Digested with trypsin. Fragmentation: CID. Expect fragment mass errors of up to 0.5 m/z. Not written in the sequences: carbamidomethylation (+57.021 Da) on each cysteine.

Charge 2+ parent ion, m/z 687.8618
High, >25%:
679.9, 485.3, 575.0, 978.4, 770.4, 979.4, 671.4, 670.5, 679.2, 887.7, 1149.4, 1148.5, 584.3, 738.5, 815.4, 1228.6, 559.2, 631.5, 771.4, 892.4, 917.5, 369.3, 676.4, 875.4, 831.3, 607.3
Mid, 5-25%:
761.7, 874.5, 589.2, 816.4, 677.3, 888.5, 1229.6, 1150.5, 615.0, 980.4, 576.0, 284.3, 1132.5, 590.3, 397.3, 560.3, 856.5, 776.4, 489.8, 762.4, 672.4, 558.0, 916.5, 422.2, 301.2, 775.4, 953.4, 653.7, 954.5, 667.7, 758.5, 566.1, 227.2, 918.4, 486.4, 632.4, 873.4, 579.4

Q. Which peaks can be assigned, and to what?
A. 422.2: y(4); 559.2: y(5) +H; 815.4: y(7) +QQ; 978.4: y(8) +Y; 489.8: y(8) 2+; 1148.5: y(10) +GI; 575.0: y(10) 2+; 631.5: y(11) 2+ +I; 227.2: b(2) +II; 284.3: b(3) +G; 397.3: b(4) +I; 560.3: b(5) +Y; 953.4: b(8) +QQH; 579.4: b(10) 2+ +FG; 1228.6: b(11) +A; 369.3: a(4); 679.2: precursor-H2O 2+; 979.4: y(8) iso1; 1229.6: b(11) iso1

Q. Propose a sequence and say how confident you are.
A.
#1 IIGIYQQHFGAQ: 0.99

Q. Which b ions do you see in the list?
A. b2, b3, b4, b5, b8, b10 and b11.

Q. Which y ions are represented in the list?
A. y4, y5, y7, y8, y10 and y11.